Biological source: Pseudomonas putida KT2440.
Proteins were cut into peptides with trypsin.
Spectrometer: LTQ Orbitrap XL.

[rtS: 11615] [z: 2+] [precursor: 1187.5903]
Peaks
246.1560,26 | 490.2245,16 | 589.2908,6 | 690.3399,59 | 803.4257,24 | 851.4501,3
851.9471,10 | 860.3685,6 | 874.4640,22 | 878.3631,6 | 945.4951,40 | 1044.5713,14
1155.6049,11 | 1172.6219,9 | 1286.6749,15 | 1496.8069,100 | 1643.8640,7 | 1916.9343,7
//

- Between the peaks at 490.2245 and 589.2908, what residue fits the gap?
  The interval measures 99.0663 and matches valine (V), residue mass 99.0684.

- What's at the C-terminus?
  The residue is arginine (R).

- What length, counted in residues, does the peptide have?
  22 residues long.

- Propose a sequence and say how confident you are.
  VTAWGSEM[+15.9949]PLNQVAAITVEDAR
How sure: 0.99

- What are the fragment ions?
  {"y2": 246.1560, "y4": 490.2245, "y5": 589.2908, "y6": 690.3399, "y7": 803.4257, "y8": 874.4640, "y9": 945.4951, "y10": 1044.5713, "y11": 1172.6219, "y12": 1286.6749, "y14": 1496.8069, "y15": 1643.8640, "y18": 1916.9343, "b8": 878.3631, "y11-17": 1155.6049, "b8-18": 860.3685}